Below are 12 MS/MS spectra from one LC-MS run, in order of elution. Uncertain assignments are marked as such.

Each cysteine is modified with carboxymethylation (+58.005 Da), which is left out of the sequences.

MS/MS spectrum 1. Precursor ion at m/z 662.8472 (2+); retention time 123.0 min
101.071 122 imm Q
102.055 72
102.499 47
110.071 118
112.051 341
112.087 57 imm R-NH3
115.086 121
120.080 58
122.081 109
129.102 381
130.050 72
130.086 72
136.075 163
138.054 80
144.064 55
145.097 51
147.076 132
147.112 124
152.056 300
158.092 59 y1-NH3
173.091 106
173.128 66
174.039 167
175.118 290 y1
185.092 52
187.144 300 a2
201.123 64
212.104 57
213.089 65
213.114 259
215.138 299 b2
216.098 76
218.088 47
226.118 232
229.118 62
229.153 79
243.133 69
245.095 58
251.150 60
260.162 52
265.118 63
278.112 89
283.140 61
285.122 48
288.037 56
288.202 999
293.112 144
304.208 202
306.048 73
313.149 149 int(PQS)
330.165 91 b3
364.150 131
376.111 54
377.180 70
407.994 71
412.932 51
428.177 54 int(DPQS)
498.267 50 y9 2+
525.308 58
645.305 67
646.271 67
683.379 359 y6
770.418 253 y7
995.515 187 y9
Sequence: TLDPQSPPQVSR
Estimated probability: 90%
Other candidates: none found
Modifications: none
Precursor error: +1.2 ppm
Bond coverage: 5 of 11
Protein's organism: Callithrix jacchus
Residues the ladder does not order: T1-L2, P4-Q5, P7-S11

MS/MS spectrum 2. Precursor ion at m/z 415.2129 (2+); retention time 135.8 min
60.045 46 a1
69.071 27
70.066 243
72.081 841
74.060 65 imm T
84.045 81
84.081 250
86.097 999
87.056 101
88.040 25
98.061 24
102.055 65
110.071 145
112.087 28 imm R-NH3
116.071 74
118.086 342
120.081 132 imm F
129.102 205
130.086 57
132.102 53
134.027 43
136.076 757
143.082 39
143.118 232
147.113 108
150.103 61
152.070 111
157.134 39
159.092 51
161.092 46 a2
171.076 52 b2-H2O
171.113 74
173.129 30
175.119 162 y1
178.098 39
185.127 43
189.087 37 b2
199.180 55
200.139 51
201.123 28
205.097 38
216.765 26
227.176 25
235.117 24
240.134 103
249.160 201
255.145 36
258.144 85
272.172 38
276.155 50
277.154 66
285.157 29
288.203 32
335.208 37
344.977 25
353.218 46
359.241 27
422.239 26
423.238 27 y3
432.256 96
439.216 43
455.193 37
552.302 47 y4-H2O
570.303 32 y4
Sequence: STAFTFR
Estimated probability: 90%
Other candidates: none found
Modifications: none
Precursor error: -2.1 ppm
Bond coverage: 4 of 6
Protein's organism: Callithrix jacchus
Residues the ladder does not order: S1-T2, T5-F6

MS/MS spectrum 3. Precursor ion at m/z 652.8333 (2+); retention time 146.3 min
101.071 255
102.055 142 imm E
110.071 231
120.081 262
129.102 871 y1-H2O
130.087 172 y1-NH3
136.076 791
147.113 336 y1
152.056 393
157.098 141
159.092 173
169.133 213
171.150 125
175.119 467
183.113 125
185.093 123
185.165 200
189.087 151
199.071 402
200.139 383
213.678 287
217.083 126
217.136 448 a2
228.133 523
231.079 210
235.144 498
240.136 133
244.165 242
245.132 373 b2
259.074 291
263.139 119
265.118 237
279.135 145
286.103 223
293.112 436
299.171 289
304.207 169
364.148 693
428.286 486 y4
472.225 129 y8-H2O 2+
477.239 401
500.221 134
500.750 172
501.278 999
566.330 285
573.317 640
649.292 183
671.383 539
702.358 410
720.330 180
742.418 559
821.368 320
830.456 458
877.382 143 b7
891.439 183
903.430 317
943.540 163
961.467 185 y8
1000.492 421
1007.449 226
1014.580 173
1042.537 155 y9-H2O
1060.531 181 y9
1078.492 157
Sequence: IMVCEKDPALK
Estimated probability: 90%
Other candidates: none found
Modifications: only the fixed ones
Precursor error: +0.3 ppm
Bond coverage: 4 of 10
Residues the ladder does not order: I1-M2, C4-D7, P8-L10

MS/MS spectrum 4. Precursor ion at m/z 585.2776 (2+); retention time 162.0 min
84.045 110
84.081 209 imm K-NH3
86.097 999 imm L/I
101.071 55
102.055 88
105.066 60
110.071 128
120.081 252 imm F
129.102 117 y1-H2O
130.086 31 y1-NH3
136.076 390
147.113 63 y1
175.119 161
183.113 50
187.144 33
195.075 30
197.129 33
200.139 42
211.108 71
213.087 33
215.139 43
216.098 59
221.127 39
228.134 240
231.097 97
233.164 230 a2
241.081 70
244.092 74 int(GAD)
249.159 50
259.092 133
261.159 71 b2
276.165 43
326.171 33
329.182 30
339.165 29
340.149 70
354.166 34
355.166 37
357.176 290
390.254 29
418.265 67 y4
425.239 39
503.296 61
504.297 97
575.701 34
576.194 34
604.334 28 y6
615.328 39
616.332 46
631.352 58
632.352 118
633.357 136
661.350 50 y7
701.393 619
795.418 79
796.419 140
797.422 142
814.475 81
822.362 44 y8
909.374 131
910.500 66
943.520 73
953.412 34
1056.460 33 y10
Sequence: LFSCGADGTLK
Estimated probability: 50%
Other candidates: IFSCGADGTLK, 50%

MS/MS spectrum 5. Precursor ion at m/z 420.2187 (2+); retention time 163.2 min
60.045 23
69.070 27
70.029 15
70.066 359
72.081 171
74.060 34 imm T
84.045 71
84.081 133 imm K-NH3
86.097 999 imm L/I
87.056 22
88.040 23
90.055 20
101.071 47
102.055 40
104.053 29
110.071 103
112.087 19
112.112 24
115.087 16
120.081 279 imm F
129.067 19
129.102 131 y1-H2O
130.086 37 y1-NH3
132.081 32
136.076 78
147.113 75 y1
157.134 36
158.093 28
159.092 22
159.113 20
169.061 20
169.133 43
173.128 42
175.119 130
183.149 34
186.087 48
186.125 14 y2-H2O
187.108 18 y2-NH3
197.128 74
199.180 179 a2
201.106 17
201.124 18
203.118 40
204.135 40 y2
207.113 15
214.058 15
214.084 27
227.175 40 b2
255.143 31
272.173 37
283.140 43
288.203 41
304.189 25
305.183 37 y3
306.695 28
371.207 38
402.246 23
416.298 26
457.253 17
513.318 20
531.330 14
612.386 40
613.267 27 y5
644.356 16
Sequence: LLFCTGK
Estimated probability: 45%
Other candidates: LIFCTGK, 45%

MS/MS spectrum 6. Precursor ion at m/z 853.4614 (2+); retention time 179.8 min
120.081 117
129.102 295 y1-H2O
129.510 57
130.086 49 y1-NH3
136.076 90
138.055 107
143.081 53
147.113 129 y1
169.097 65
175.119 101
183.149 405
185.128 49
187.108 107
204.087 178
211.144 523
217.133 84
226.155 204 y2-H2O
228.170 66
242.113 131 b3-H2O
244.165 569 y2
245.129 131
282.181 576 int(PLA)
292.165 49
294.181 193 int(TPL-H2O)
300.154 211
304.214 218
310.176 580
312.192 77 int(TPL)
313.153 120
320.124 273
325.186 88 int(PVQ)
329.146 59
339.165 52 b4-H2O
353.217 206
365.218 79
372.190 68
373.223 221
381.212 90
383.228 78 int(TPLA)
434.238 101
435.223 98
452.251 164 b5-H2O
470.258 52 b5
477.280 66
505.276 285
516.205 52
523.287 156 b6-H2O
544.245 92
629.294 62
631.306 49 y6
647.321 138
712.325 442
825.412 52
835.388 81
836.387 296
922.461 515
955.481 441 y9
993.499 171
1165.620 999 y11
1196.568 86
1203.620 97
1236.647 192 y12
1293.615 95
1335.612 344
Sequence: ASTPLAPLPVQSQGDPK
Estimated probability: 90%
Other candidates: none found
Modifications: none
Precursor error: +2.1 ppm
Bond coverage: 6 of 16
Protein's organism: Callithrix jacchus
Residues the ladder does not order: A1-L5, P7-L8, P9-Q11, S12-D15

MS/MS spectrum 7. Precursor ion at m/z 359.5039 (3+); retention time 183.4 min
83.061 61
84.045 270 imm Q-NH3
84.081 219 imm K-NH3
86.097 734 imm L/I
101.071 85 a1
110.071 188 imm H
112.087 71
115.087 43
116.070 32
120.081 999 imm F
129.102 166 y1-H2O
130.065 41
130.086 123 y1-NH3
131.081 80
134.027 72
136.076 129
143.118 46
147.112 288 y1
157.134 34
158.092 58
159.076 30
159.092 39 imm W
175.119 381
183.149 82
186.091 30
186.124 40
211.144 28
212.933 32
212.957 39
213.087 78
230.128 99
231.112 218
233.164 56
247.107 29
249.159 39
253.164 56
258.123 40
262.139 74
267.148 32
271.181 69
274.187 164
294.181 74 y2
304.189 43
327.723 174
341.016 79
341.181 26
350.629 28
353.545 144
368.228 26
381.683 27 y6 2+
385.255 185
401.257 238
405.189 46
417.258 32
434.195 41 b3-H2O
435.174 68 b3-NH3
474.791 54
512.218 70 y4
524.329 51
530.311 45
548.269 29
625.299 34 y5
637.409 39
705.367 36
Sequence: QWHLGCFK
Estimated probability: 99%
Other candidates: none found
Modifications: only the fixed ones
Precursor error: -1.0 ppm
Bond coverage: 5 of 7
Residues the ladder does not order: Q1-W2, G5-C6

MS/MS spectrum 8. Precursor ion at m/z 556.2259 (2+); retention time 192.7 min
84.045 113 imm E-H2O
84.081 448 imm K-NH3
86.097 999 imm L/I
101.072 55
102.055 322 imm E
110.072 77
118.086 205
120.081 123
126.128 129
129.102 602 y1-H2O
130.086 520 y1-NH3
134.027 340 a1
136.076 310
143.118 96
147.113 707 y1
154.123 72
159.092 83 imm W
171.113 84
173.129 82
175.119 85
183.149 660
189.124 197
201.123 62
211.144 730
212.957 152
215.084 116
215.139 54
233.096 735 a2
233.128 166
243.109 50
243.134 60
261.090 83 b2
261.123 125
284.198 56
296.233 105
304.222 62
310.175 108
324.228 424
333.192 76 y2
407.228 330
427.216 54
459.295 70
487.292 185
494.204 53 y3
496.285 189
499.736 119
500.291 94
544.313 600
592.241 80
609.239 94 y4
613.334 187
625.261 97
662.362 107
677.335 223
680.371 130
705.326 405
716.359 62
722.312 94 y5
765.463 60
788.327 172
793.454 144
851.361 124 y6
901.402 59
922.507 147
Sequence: CVELDCWK
Estimated probability: 99%
Other candidates: none found
Modifications: only the fixed ones
Precursor error: +1.0 ppm
Bond coverage: 6 of 7
Residues the ladder does not order: C1-V2

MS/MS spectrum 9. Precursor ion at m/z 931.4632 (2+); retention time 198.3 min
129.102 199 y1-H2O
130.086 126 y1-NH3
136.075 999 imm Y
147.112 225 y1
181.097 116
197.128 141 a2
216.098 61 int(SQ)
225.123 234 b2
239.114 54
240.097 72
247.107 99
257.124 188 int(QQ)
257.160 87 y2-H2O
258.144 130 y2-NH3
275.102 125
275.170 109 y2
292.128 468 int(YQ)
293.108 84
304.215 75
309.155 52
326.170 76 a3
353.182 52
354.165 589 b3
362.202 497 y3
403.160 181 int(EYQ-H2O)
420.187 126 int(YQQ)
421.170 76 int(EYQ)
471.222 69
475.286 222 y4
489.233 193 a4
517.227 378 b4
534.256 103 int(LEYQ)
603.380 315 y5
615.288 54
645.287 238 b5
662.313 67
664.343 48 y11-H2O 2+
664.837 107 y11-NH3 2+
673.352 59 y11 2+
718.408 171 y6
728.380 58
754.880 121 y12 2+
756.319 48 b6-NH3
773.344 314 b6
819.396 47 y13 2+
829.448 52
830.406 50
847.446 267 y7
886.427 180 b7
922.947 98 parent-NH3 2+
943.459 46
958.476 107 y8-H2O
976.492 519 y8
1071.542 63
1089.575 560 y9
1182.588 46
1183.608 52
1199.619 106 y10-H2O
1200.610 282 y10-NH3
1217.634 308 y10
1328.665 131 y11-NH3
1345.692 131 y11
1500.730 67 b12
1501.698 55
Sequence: [-17.0265]-QLEYQQLEEDKLSQK
Estimated probability: 99%
Other candidates: none found
Modifications: cyclisation to pyroglutamate on the N-terminus
Precursor error: +0.7 ppm
Bond coverage: 13 of 14
Protein's organism: Callithrix jacchus
Residues the ladder does not order: Q1-L2

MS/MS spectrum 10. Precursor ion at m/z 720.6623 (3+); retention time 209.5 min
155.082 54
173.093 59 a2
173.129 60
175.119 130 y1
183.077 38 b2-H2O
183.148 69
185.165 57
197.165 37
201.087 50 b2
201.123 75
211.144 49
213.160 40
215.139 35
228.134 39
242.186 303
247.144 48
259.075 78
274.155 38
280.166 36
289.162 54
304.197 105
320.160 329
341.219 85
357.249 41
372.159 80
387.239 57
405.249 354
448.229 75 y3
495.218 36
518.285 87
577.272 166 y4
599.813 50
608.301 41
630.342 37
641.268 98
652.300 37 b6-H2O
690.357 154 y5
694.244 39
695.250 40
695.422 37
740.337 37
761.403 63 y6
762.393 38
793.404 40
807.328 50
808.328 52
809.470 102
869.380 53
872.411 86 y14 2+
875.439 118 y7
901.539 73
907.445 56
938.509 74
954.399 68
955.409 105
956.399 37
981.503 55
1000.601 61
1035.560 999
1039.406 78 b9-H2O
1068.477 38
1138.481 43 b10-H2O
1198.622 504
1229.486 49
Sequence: EATDPRPCEVENAIESWR
Estimated probability: 90%
Other candidates: none found
Modifications: only the fixed ones
Precursor error: +2.8 ppm
Bond coverage: 8 of 17
Protein's organism: Callithrix jacchus
Residues the ladder does not order: E1-A2, T3-D4, P5-E11, S16-W17

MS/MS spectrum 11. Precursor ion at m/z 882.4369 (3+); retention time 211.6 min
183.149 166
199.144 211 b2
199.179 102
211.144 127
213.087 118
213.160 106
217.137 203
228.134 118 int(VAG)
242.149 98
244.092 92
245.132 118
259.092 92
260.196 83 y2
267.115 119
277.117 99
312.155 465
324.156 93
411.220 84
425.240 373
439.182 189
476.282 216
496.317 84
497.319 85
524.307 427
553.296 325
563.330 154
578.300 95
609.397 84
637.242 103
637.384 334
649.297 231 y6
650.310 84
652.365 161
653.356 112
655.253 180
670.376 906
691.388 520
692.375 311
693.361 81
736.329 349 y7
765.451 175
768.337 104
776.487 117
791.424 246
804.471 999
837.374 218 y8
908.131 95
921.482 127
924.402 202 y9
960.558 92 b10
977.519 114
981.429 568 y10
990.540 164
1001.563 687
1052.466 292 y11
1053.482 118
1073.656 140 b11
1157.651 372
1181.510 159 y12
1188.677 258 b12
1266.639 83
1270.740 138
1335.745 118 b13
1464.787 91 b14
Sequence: VVAGVLHLGNIDFEEAGSTSGGCNLK
Estimated probability: 99%
Other candidates: none found
Modifications: only the fixed ones
Precursor error: +3.2 ppm
Bond coverage: 13 of 25
Residues the ladder does not order: A3-N10, G21-N24, L25-K26
Probably co-isolated: LIQHAQIPPEDSEIITNM[+15.9949]AHLGVPIVTDSTLR (4+), giving y4 476.282, b5 563.330, b6 691.388, y7 791.424, b7 804.471, y9 1001.563, y11 1157.651, y12 1270.740

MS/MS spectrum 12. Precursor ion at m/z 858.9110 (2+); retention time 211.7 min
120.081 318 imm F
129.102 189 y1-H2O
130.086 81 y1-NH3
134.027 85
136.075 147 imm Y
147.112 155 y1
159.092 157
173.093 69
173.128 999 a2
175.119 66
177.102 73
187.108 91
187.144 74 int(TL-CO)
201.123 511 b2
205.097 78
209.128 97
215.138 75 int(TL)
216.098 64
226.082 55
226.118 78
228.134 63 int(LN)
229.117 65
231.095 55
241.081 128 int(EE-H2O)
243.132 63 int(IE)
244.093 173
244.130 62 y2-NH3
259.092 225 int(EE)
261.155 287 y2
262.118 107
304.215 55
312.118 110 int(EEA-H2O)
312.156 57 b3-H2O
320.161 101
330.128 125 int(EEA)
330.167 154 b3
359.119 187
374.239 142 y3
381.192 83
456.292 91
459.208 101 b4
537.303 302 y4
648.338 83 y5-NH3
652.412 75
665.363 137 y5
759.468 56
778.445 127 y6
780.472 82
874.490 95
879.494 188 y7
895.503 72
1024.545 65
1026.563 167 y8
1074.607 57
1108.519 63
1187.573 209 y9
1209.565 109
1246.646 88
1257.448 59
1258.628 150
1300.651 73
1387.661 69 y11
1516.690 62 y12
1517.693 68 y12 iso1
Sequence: SIEEACFTLQYLNK
Estimated probability: 99%
Other candidates: none found
Modifications: only the fixed ones
Precursor error: -0.1 ppm
Bond coverage: 12 of 13
Residues the ladder does not order: S1-I2

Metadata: Species listed for the study: Callithrix jacchus and Mus musculus. The sample: health: normal; time: adult; extract: postsynaptic density fraction. Proteins were proteolysed with trypsin. Acquisition details: instrument Q Exactive HF-X, fragmentation HCD.